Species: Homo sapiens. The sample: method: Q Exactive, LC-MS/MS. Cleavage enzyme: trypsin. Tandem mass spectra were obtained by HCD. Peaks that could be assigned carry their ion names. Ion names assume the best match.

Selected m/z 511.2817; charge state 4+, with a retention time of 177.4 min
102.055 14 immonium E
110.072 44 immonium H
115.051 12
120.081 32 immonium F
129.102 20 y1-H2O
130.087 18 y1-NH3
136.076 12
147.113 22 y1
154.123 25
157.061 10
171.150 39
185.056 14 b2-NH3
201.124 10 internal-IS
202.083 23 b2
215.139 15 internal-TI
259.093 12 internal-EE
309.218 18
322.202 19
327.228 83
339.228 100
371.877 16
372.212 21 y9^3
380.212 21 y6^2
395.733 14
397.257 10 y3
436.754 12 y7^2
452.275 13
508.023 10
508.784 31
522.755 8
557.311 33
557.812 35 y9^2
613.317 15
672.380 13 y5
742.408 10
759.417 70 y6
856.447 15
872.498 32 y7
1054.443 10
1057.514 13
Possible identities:
#1 SNNIRTIEEIISFQHLK (99%)
Modified residues: none; Calculated mass: 2041.0956 Da; Share of listed intensity explained: 46%; Backbone bonds with an ion: 7 of 16; Organism: Homo sapiens; Order not fixed by the main ion series: S1-N2, N3-E8, E9-I10, F13-Q14, H15-L16